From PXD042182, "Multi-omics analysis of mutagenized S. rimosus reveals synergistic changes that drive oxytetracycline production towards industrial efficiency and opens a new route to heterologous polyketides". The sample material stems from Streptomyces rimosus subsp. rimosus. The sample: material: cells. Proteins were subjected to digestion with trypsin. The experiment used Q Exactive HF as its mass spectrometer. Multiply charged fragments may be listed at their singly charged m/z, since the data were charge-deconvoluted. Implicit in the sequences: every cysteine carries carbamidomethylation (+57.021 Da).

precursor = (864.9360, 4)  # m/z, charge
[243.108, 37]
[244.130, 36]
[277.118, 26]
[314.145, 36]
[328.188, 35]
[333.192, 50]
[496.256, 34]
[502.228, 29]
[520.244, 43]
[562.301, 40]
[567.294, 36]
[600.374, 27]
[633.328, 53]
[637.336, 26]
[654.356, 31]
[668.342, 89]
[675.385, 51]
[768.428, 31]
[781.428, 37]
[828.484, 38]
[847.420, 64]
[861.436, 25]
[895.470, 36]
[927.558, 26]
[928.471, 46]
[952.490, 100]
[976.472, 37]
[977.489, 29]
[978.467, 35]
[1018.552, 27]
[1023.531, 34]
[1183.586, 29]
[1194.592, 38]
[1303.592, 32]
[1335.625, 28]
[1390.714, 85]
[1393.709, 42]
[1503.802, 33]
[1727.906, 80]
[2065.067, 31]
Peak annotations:
internal GNA	243.108
b3	244.130
internal FE	277.118
internal IVD	328.188
y2	333.192
y3	496.256
b5-H2O	502.228
b5	520.244
internal PDIHV	562.301
y4	567.294
b6	633.328
y5	668.342
internal PDIHVL	675.385
y6	781.428
b8	847.420
y7	895.470
y8	952.490
b9	978.467
y9	1023.531
y22(2+)	1183.586
y11	1194.592
b12-H2O	1303.592
y13	1390.714
y14	1503.802
y19	2065.067
First choice: TAAFEIVDMLDDAPDIHVLPVGNAGNITAYWK
Estimated probability: 0.99
Also possible: n/a
Modified residues: none | Calculated monoisotopic mass: 3455.7071 Da | Error: +2.2 ppm | Share of listed intensity explained: 68% | Residues whose order the peaks leave open: T1-A3, F4-E5, V7-D8, D11-A13, P14-V18, P20-V21, G22-N23, W31-K32